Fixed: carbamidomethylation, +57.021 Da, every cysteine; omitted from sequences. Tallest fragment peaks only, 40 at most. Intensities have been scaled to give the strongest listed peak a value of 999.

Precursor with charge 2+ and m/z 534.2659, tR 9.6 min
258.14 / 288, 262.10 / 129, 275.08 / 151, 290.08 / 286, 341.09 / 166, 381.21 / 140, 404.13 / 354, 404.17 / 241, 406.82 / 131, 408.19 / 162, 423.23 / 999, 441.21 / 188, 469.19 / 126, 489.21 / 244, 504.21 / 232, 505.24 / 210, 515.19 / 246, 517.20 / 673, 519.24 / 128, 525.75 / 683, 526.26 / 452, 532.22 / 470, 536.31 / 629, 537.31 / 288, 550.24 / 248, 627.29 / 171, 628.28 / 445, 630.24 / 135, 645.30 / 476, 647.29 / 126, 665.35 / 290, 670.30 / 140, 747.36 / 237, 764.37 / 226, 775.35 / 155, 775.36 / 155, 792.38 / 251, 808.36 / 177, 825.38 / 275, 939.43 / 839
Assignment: KNCELFEK
Probability: 99%
Formula: C46H74N12O15S
Mass error: +5.2 ppm
Cleavages seen: 6 of 7
Order not shown by the fragments: E7-K8
Interpreted peaks:
275.08: int NC
290.08: int CE
404.13: int NCE
423.23: y3
515.19: b4-NH3
519.24: int ELFE
525.75: parent-NH3(2+)
532.22: b4
536.31: y4
627.29: b5-H2O
628.28: b5-NH3
645.30: b5
665.35: y5
775.35: b6-NH3
792.38: b6
808.36: y6-NH3
825.38: y6
939.43: y7

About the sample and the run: Sample source (organism): Ovis aries. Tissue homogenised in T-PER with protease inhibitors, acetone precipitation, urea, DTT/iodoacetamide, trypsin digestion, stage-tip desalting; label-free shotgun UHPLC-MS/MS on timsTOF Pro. Digested with trypsin. What were the spectra measured on? timsTOF Pro.